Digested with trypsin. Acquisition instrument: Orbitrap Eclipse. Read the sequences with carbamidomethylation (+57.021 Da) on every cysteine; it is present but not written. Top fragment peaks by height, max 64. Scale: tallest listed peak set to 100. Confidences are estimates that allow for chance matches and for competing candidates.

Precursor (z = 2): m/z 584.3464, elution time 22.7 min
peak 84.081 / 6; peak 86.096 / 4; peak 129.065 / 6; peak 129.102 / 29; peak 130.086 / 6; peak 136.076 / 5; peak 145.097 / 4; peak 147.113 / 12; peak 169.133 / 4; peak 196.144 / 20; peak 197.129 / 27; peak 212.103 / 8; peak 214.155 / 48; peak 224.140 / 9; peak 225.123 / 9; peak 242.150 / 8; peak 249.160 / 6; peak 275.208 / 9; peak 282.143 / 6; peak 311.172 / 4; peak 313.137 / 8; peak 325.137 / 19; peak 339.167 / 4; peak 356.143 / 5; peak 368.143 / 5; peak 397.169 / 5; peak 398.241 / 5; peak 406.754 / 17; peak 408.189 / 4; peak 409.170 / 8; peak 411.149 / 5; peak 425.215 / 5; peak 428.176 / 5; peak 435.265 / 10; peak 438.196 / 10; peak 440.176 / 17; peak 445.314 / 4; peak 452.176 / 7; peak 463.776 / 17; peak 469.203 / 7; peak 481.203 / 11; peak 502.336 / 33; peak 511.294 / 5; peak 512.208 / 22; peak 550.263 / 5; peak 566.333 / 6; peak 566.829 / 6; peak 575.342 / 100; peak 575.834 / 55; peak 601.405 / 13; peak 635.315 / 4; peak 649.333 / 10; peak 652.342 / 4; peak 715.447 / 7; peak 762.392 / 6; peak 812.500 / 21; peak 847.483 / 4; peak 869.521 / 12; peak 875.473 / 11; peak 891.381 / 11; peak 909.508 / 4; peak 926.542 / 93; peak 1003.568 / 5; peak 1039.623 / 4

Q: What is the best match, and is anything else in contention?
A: QIGGPNVGGLKK
How sure: almost certain, 99%

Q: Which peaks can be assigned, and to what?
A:
575.34 → parent-H2O++
926.54 → y10
575.83 → parent-NH3++
214.16 → a2
502.34 → y5
129.10 → y1-H2O
812.50 → y8
463.78 → y10++
406.75 → y8++
601.41 → y6
869.52 → y9
147.11 → y1
875.47 → b10-H2O
649.33 → b7-NH3
435.27 → y9++
225.12 → b2-NH3
275.21 → y2
224.14 → b2-H2O
242.15 → b2
212.10 → internal PN
715.45 → y7
84.08 → K-NH3 immonium
130.09 → y1-NH3
762.39 → b9-H2O
282.14 → b3-NH3
398.24 → y8-NH3++
511.29 → b11++
550.26 → b6-NH3
425.22 → internal PNVGG
1003.57 → b11-H2O
445.31 → y4
311.17 → internal PNV
86.10 → L/I immonium
1039.62 → y11
339.17 → b4-NH3

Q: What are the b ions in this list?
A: b2 and b11.

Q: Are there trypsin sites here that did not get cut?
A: 1: after K11.

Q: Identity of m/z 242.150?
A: The peak at m/z 242.150 is assigned to b2, which represents the first 2 residues (QI), charge 1+.